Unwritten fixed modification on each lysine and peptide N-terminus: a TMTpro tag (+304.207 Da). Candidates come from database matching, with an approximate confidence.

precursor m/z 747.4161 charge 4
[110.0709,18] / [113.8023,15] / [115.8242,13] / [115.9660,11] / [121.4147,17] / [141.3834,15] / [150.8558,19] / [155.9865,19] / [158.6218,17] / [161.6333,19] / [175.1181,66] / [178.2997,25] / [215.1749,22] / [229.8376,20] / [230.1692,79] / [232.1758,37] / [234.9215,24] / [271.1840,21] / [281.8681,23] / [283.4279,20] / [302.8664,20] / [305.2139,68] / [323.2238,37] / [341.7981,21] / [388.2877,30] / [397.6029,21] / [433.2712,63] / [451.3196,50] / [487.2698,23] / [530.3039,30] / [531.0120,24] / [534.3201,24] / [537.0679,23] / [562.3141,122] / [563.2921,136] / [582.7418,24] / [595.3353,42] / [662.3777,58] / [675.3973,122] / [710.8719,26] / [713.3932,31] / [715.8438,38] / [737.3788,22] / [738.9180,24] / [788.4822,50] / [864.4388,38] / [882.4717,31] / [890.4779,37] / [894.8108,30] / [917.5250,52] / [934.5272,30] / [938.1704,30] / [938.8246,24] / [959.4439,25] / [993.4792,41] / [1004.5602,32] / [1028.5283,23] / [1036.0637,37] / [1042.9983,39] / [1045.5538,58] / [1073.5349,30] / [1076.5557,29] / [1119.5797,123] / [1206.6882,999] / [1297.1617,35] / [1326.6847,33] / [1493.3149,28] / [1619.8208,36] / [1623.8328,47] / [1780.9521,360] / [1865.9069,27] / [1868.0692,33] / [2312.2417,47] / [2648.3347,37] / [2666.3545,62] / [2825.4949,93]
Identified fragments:
175.1181 → y1
563.2921 → y5
1206.6882 → y8
1868.0692 → y12
934.5272 → y12²⁺
2312.2417 → y16
433.2712 → b1
562.3141 → b2
675.3973 → b3
788.4822 → b4
917.5250 → b5
1004.5602 → b6
1119.5797 → b7
1780.9521 → b11
938.1704 → b18³⁺
595.3353 → y8-NH3²⁺
882.4717 → b11-NH3²⁺
534.3201 → a2
662.3777 → internal DGKG
305.2139 → tag ion
What it could be:
1. QEILESDGKGDPNKPSGFR (prob. 0.99)
Mods: only the fixed ones; Share of listed intensity explained: 60%; Bond coverage: 10 of 18; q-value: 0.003; Species: Mus musculus; Order not fixed by the main ion series: G8-D11, P12-K14, P15-F18

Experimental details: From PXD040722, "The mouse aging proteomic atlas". Species sampled: Mus musculus. Sample details: strain: C57BL/6J; genotype: wild type; mixed in run: ages 6, 15, 24 and 30 months. Enzyme used for proteolysis: trypsin. Recorded on Orbitrap Fusion Lumos.